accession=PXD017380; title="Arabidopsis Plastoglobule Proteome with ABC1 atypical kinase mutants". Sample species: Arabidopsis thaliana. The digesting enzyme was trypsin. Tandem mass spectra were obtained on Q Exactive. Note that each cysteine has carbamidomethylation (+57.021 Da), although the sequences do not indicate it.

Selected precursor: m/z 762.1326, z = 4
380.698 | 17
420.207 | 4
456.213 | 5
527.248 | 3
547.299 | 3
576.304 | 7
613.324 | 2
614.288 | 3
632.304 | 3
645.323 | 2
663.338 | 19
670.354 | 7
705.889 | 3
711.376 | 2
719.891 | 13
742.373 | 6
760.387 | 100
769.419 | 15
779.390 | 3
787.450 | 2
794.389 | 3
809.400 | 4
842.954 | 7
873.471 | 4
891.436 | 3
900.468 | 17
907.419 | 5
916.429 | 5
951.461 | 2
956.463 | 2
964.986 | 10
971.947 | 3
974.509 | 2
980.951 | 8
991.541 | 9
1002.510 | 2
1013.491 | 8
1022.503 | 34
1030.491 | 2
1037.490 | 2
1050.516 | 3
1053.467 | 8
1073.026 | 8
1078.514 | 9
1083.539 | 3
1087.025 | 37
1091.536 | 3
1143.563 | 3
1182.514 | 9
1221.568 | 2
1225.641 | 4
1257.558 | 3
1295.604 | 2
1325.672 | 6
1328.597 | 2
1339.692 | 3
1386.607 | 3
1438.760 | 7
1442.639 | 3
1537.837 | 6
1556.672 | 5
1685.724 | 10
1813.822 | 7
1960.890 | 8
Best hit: IVFKNNAGFPHNVVFDEDEIPSGVDASK
Match confidence: secure
Mods: none
Elemental formula: C137H205N35O44
Calculated monoisotopic mass: 3044.4880 Da
Mass error: +4.4 ppm
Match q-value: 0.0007
Residues whose order the peaks leave open: I1-A7, G8-F9, P10-H11, G23-V24, D25-K28
Labelled peaks: 380.70 -> y8^2, 420.21 -> y4, 456.21 -> internal-PSGVD, 527.25 -> internal-PSGVDA, 547.30 -> internal-PHNVV, 576.30 -> y6, 613.32 -> b11^2, 645.32 -> y7-H2O, 663.34 -> y7, 670.35 -> b12^2, 711.38 -> b13-NH3^2, 719.89 -> b13^2, 742.37 -> y8-H2O, 760.39 -> y8, 769.42 -> b14^2, 787.45 -> b7, 842.95 -> b15^2, 873.47 -> y9, 900.47 -> b16^2, 956.46 -> b17-NH3^2, 964.99 -> b17^2, 974.51 -> b9-NH3, 991.54 -> b9, 1002.51 -> y10, 1013.49 -> b18-H2O^2, 1022.50 -> b18^2, 1078.51 -> b19-NH3^2, 1087.03 -> b19^2, 1143.56 -> b20^2, 1225.64 -> b11, 1339.69 -> b12, 1438.76 -> b13, 1537.84 -> b14